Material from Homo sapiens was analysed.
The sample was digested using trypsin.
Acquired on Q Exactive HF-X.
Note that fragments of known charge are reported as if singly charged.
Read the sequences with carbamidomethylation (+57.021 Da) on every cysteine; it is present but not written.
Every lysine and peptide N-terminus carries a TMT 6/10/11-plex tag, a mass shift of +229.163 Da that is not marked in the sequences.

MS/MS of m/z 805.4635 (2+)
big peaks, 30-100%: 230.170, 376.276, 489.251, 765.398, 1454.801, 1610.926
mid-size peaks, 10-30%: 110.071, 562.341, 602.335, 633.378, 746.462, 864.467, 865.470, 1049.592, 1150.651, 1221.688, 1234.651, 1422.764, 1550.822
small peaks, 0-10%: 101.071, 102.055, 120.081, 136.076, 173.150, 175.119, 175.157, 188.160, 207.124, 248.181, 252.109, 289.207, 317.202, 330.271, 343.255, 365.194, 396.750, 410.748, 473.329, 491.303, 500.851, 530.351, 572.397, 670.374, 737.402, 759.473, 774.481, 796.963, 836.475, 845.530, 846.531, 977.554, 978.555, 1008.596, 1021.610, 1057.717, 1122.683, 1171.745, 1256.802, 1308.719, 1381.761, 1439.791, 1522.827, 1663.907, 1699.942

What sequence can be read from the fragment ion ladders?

Precursor record: m/z 805.4635 | charge 2+ | neutral mass 1608.912 Da.

With water plus a proton (19.018) as the starting point, the y ladder from the C-terminus reads:
y1 376.276: +357.258 = K(+229.16)
y2 491.303: +115.027 = D
y3 562.341: +71.038 = A
y4 633.378: +71.037 = A
y5 746.462: +113.084 = L/I
y6 845.530: +99.068 = V
y7 1008.596: +163.066 = Y
Gap from the last y ion to MH+: 601.32 = perhaps W + W, after taking off the terminal +229.16

Reading from the N-terminal end, the b series starts at a proton (1.007):
b1 317.202: +316.195 = S with the terminal +229.16
b3 489.251: +172.049 = a gap (could be D + G, in either order)
b4 602.335: +113.084 = L/I
b5 765.398: +163.063 = Y
b6 864.467: +99.069 = V
b7 977.554: +113.087 = L/I
b 1234.651: +257.097 = a gap (could be A + W, or C(+57.02) + P, or E + Q, in either order)
From the last b ion up to MH+ less water: 357.26 = K(+229.16)

These steps get as far as S[172.049]LYVLAADK, leaving the gaps open. Leu and Ile weigh the same, so both are written L.

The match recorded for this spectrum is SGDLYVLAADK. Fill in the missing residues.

172.049 = GD (calculated 172.048)
Its calculated mass is 1608.913 Da, and the precursor gives 1608.912.

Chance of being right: 99%
Marked peaks: immonium Y = 136.076; intact tag = 230.170; a1+ = 289.207; b1+ = 317.202; y1+ = 376.276; b3+ = 489.251; y2+ = 491.303; y3+ = 562.341; b4+ = 602.335; y4+ = 633.378; a5+ = 737.402; y5+ = 746.462; b5+ = 765.398; a6+ = 836.475; y6+ = 845.530; b6+ = 864.467; b7+ = 977.554; y7+ = 1008.596; b10+ = 1234.651